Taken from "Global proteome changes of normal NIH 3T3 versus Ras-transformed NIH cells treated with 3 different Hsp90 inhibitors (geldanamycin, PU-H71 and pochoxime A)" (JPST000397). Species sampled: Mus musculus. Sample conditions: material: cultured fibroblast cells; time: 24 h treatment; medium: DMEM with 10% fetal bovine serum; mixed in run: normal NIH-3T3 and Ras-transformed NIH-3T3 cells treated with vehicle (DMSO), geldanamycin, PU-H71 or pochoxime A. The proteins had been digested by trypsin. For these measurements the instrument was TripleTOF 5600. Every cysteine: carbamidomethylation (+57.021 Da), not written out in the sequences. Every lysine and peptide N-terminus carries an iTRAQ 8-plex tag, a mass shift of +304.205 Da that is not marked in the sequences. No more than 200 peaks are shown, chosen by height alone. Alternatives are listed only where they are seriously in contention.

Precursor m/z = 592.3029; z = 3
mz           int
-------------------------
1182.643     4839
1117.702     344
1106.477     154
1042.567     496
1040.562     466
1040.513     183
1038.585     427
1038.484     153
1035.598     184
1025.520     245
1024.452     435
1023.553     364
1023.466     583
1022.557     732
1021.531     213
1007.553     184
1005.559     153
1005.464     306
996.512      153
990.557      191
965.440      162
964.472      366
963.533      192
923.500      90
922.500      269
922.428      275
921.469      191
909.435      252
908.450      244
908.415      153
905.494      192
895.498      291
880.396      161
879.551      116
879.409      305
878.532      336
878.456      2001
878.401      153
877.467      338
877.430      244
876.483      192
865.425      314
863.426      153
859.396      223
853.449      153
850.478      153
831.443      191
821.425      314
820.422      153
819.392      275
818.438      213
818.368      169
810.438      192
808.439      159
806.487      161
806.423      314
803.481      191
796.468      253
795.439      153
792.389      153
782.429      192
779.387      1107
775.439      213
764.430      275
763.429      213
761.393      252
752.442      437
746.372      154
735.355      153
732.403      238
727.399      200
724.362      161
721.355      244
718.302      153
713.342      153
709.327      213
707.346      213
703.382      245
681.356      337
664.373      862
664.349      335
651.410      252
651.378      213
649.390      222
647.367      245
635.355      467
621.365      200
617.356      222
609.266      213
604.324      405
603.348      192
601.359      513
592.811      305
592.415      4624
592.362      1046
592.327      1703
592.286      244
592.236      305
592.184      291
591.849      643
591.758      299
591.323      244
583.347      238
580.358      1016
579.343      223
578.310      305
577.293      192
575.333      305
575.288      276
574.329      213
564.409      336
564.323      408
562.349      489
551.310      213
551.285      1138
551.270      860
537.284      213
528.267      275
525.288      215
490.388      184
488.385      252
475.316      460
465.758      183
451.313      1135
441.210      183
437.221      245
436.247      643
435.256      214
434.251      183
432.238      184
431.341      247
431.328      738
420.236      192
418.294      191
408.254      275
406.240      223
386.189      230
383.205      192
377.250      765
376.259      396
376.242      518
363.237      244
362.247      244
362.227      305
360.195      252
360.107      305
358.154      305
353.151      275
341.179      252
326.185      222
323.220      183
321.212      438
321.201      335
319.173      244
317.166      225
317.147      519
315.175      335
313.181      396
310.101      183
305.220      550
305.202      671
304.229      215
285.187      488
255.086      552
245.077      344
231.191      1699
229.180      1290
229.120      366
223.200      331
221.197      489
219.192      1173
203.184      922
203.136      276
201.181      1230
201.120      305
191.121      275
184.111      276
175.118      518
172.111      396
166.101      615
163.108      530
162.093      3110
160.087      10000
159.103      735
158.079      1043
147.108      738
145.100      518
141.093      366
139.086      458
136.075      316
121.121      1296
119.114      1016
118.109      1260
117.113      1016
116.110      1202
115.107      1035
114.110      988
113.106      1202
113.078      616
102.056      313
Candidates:
- MDIDEDTAEK - strong, 90%
Elemental formula: C60[13C]14H123N17[15N]2O28S; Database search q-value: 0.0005; Residues the ladder does not order: none
Fragment annotation: 102.056 E immonium, 113.106 reporter, 114.110 reporter, 115.107 reporter, 116.110 reporter, 117.113 reporter, 118.109 reporter, 119.114 reporter, 121.121 reporter, 408.254 a1, 436.247 b1, 451.313 y1, 551.285 b2, 562.349 y2-H2O, 580.358 y2, 651.410 y3, 664.373 b3, 752.442 y4, 761.393 b4-H2O, 779.387 b4, 908.415 b5, 996.512 y6, 1005.464 b6-H2O, 1023.466 b6, 1106.477 b7-H2O